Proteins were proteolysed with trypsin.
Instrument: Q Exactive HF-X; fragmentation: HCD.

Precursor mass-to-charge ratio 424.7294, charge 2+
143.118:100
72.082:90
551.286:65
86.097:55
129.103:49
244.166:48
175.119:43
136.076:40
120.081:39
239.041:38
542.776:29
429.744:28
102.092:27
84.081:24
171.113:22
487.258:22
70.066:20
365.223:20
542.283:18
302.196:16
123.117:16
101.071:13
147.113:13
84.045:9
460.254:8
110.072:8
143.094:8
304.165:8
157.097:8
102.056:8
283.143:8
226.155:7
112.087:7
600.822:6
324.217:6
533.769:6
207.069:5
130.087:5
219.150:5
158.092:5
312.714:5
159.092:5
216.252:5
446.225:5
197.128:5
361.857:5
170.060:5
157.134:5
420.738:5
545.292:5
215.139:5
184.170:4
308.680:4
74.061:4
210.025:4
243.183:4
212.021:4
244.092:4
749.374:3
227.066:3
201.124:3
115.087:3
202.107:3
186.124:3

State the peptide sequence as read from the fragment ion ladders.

Neutral mass 847.444 Da (precursor m/z 424.7294, 2+).

y series, C-terminal end first, starting from the mass of water plus a proton (19.018):
y1 147.113: +128.095 = K
y2 244.166: +97.053 = P
y4 446.225: +202.059 = maybe A + M, or D + S; order not shown
y5 545.292: +99.067 = V
y7 749.374: +204.082 = maybe F + G; order not shown
Delta (MH+ - last y): 99.08 = V

From a start of one proton (1.007), the b ions read from the N-terminal end:
b? 157.097: +156.090 = maybe R, or G + V; order not shown
b? 304.165: +147.068 = F

Given the precursor mass, the b ion at 157.097 and the y ion at 749.374 break bonds that are 57.01 apart: G

From these steps alone: VGFV<gap 202.059>PK.

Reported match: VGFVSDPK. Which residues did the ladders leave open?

202.059: SD, 202.059 by calculation
Calculated mass 847.444 Da; observed 847.444 Da.

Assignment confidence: very high
Explained peaks: 147.113 y1+; 244.166 y2+; 446.225 y4+; 545.292 y5+; 749.374 y7+; 157.097 b2+; 304.165 b3+; 130.087 y1-NH3+; 226.155 y2-H2O+; 129.103 a2+; 70.066 immonium P; 72.082 immonium V; 84.081 immonium K-NH3; 120.081 immonium F